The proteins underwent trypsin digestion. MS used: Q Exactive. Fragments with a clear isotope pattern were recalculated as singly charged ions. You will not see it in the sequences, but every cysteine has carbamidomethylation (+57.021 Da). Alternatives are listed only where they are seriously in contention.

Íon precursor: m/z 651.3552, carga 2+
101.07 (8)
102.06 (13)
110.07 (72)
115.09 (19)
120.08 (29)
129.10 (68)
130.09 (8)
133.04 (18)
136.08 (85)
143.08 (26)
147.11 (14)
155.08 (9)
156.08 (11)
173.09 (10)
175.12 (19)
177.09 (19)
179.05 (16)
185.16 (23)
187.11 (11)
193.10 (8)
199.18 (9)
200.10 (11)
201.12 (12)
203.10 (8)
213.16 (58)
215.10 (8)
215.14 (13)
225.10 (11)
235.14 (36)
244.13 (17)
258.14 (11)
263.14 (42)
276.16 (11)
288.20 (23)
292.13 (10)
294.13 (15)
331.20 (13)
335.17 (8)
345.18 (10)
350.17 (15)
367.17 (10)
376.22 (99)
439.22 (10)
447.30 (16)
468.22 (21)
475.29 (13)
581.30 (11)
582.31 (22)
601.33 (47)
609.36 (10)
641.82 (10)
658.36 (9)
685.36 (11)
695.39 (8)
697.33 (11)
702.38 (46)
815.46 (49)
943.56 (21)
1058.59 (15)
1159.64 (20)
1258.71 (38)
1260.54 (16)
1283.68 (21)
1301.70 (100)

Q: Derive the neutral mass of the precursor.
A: 1300.696 Da, found by subtracting 1.00728 from the m/z and multiplying the difference by 2.

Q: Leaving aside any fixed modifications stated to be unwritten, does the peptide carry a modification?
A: Yes. The peptide carries the following: carbamylation on the N-terminus.

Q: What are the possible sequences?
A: (carb)-VTDKLTPVTER, probability 85%; alternatively something unlisted, probability 15%

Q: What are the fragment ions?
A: 102.06 (imm. E) | 115.09 (a1) | 143.08 (b1) | 175.12 (y1) | 244.13 (b2) | 601.33 (y5) | 702.38 (y6) | 815.46 (y7) | 943.56 (y8) | 1058.59 (y9) | 1159.64 (y10) | 1301.70 (prec)

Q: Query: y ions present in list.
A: y1, y5, y6, y7, y8, y9 and y10.

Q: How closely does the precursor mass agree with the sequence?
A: That is an error of -2.2 ppm, since the calculated m/z is 651.3566.

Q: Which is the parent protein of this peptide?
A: Proteasome subunit beta (NEMVEDRAFT_v1g101124, A7S1L2), residues 27 to 37.